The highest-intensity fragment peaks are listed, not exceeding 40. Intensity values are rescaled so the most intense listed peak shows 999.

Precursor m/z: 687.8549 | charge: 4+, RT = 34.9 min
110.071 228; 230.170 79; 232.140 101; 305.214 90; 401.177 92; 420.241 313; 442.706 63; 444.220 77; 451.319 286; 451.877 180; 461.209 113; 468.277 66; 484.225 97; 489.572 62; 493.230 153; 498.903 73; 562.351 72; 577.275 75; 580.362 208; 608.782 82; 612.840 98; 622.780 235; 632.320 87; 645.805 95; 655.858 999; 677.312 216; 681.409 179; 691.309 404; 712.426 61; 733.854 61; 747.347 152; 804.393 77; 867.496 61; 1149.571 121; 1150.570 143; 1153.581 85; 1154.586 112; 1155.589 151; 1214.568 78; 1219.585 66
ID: (+304.21)-DPDDHTVC(+57.02)HLLFANQTEK(+304.21) - 0.99
Intensity explained: 47%
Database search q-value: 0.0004
Protein match: NADH-cytochrome b5 reductase 3 (CYB5R3, P00387)
Taxon: Homo sapiens
Order not shown by the fragments: P2-D3, V7-C8, F12-Q15
Annotation:
y1+	451.32
y2+	580.36
y3+	681.41
b1+	420.24
b3+	632.32
b4+	747.35
b5++	442.71
b6++	493.23
b8++	622.78
b9++	691.31
b9+++	461.21
b10+++	498.90
b11++	804.39
y2-H2O+	562.35
b6-H2O++	484.23
imm. H	110.07
cleaved tag	305.21

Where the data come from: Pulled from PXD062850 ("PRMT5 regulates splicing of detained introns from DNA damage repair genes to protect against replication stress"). In terms of species, the sample is from Homo sapiens. Experimental condition: material: Merkel cell carcinoma cells. The sample was digested using trypsin. Instrument used: Orbitrap Eclipse. Fragmentation used: HCD.